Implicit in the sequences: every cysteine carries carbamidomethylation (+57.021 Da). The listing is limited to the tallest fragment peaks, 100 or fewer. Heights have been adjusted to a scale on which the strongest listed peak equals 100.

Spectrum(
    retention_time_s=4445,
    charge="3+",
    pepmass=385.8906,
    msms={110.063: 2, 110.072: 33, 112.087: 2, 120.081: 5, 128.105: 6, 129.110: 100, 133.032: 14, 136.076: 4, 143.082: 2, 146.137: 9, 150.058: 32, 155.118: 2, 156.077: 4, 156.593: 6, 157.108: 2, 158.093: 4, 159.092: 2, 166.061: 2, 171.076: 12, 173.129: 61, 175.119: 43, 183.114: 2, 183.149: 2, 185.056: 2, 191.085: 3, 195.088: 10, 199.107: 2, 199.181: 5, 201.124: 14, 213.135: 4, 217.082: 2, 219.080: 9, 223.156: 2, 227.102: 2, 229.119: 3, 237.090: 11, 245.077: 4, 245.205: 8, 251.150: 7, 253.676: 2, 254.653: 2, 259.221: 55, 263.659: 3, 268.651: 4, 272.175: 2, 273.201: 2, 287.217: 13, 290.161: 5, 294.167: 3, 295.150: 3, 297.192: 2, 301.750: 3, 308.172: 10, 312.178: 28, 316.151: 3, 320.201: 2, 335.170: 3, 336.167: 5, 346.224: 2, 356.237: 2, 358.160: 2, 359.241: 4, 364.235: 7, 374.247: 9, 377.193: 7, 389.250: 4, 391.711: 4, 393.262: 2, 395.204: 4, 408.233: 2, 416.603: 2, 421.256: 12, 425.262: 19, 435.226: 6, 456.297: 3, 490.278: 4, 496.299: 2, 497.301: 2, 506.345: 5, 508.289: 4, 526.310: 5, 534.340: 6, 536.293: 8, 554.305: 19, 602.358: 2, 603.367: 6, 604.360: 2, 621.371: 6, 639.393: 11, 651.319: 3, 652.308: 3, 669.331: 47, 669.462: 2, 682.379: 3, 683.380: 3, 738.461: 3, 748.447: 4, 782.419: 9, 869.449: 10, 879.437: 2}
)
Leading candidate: ILFIDEIHR
ID confidence: near certain, 99%
Monoisotopic mass: 1154.6448 Da
Precursor error: +4.5 ppm
Intensity explained: 32%
Protein match: ATPase WRNIP1 (WRNIP1, Q96S55)
Residues: 324-332
Termini: one end was not made by the enzyme
Assignments: [(110.072, "imm H"), (112.087, "imm R-NH3"), (120.081, "imm F"), (156.593, "y2++"), (157.108, "y1-H2O+"), (158.093, "y1-NH3+"), (175.119, "y1+"), (199.181, "a2+"), (213.135, "y3++"), (268.651, "y4-H2O++"), (294.167, "y2-H2O+"), (295.150, "y2-NH3+"), (312.178, "y2+"), (335.170, "y5++"), (356.237, "b3-H2O+"), (358.160, "IDE internal"), (374.247, "b3+"), (391.711, "y6++"), (408.233, "y3-NH3+"), (425.262, "y3+"), (536.293, "y4-H2O+"), (554.305, "y4+"), (602.358, "b5+"), (651.319, "y5-H2O+"), (652.308, "y5-NH3+"), (669.331, "y5+"), (782.419, "y6+")]

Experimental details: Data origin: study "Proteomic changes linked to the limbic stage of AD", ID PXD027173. Organism of origin: Homo sapiens. Peptides were produced with trypsin as the protease. Run on Q Exactive HF, fragmented with HCD.